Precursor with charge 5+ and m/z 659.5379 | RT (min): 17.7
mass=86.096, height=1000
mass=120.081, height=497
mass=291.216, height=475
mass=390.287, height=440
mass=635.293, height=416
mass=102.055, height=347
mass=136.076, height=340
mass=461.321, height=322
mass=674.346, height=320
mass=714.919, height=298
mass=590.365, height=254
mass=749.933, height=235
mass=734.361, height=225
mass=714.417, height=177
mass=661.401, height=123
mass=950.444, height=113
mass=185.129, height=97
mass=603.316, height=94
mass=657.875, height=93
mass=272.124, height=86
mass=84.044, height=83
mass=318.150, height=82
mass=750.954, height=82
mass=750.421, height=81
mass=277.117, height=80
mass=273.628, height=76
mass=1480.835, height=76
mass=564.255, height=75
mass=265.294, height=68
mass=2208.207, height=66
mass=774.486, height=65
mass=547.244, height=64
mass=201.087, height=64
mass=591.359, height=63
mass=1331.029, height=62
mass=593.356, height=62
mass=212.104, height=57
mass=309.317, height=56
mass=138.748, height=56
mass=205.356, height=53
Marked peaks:
ion	m/z
imm. E-H2O	84.044
imm. L/I	86.096
imm. E	102.055
imm. Y	136.076
internal AL	185.129
internal AE	201.087
internal PN	212.104
internal VGD	272.124
y1	291.216
y2	390.287
y3	461.321
b4	564.255
y4	590.365
b5	635.293
y5	661.401
b6	734.361
y6	774.486
Match: [iTRAQ4plex]-GM[Oxidation]NTAVGDEGGYAPNLGSNAEALAVIAEAVK[iTRAQ4plex]
Posterior probability: 0.90
Molecular formula: C135[13C]6H229N37[15N]2O49S
Theoretical neutral mass: 3292.6489 Da
Mass error: +1.3 ppm
Intensity explained: 61%
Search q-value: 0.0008

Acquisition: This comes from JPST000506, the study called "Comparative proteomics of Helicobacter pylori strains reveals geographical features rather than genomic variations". The enzyme used for digestion was trypsin.